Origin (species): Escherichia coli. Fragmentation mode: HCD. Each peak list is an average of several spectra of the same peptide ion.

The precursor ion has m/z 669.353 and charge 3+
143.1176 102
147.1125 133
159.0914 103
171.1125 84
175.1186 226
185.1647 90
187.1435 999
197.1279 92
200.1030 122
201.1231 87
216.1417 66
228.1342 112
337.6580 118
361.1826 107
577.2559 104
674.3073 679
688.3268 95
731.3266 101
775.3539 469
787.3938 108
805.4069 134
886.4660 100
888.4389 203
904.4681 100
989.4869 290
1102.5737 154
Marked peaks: y1 at 175.1186; a2 at 187.1435; b2-H2O at 197.1279; y6 2+ at 337.6580; y3 at 361.1826; y5 at 577.2559; y6 at 674.3073; b7-H2O at 688.3268; y7 at 775.3539; b8-H2O at 787.3938; b8 at 805.4069; b9-H2O at 886.4660; y8 at 888.4389; b9 at 904.4681; y9 at 989.4869; y10 at 1102.5737
Leading candidate: TLVGN[Deamidated]GYVVITITPSEGER
Est. probability: 99%
Elemental formula: C88H144N22O31; Taxon: Escherichia coli; Residues whose order the peaks leave open: T1-V8, S15-E16, G17-E18